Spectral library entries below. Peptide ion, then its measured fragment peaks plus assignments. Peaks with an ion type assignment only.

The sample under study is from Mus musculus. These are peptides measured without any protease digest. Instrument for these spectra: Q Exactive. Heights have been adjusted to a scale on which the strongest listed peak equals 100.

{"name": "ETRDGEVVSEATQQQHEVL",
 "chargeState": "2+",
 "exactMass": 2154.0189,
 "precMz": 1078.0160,
 "peak_mz": [366.177, 497.270, 502.225, 688.285, 753.392, 787.354, 858.430, 868.412, 886.421, 962.933, 973.456, 982.488, 1012.466, 1053.528, 1102.493, 1173.532, 1256.579, 1269.604, 1274.581, 1368.666, 1402.639, 1530.700, 1630.762, 1640.742, 1658.755, 1750.810, 1767.817, 1777.791, 1795.815, 1896.858, 1906.837, 1924.858, 1995.928, 2005.905, 2023.925, 2155.011],
 "h": [2, 4, 3, 2, 1, 3, 2, 2, 6, 3, 2, 1, 2, 2, 5, 4, 1, 3, 3, 2, 4, 5, 3, 3, 11, 4, 7, 6, 15, 7, 16, 37, 5, 10, 30, 100],
 "assignment": ["internal HEV", "y4+", "b4+", "b6+", "y6+", "b7+", "a8+", "b8-H2O+", "b8+", "b17++", "b9+", "y8+", "b18++", "y9+", "b10+", "b11+", "b12-H2O+", "y11+", "b12+", "y12+", "b13+", "b14+", "a15+", "b15-H2O+", "b15+", "y16-H2O+", "a16+", "b16-H2O+", "b16+", "a17+", "b17-H2O+", "b17+", "a18+", "b18-H2O+", "b18+", "p+"]}
ID confidence: near certain, 99%